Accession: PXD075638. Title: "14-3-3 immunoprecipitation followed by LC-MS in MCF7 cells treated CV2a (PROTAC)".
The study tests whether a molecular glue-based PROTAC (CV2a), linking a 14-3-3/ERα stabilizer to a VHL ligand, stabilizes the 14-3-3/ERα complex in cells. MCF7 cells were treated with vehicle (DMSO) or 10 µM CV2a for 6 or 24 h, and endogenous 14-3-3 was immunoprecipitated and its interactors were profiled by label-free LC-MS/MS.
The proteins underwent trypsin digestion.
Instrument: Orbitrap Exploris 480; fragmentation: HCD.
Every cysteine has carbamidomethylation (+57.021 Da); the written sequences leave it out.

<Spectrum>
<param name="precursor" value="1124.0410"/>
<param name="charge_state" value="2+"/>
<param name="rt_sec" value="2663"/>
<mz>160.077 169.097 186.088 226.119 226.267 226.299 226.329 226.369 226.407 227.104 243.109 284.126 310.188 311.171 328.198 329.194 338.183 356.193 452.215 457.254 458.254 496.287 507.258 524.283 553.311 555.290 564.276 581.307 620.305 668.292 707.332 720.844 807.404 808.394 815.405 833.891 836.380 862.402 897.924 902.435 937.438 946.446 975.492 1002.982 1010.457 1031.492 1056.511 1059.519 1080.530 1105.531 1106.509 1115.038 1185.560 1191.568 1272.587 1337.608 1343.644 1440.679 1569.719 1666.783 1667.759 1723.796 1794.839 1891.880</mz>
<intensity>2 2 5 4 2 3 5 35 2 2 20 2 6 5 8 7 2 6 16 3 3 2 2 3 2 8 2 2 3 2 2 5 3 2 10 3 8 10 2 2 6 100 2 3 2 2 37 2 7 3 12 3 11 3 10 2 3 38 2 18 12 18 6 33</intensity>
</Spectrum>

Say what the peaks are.
329.194 is y3 +GPR, 555.290 is y5 +PE, 815.405 is y7 +PY, 902.435 is y8 +S, 1056.511 is y10 +PG, 1185.560 is y11 +E, 1272.587 is y12 +S, 1440.679 is y14 +PA, 720.844 is y14++, 1569.719 is y15 +E, 1666.783 is y16 +P, 833.891 is y16++, 1723.796 is y17 +G, 862.402 is y17++, 1794.839 is y18 +A, 897.924 is y18++, 1891.880 is y19 +P, 946.446 is y19++, 1002.982 is y20++ +L, 1031.492 is y21++ +G, 186.088 is b2 +AN, 243.109 is b3 +G, 356.193 is b4 +L, 524.283 is b6 +PA, 581.307 is b7 +G, 807.404 is b9 +PE, 975.492 is b11 +PA, 1191.568 is b13 +SE, 937.438 is y19-H2O++, 338.183 is b4-H2O, 507.258 is b6-NH3, 564.276 is b7-NH3, 328.198 is a4, 496.287 is a6, 553.311 is a7, 1115.038 is p-H2O++, 169.097 is int. PA, 226.119 is int. PAG, 227.104 is int. PE, 284.126 is int. GPE, 452.215 is int. PAGPE

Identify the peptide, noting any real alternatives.
ANGLPAGPEPASEPGSPYPEGPR [confident, 99%]

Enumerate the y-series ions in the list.
y3, y5, y7, y8, y10, y11, y12, y14, y15, y16, y17, y18, y19, y20 and y21.

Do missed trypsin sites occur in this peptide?
No site was missed.

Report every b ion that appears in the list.
b2, b3, b4, b6, b7, b9, b11 and b13.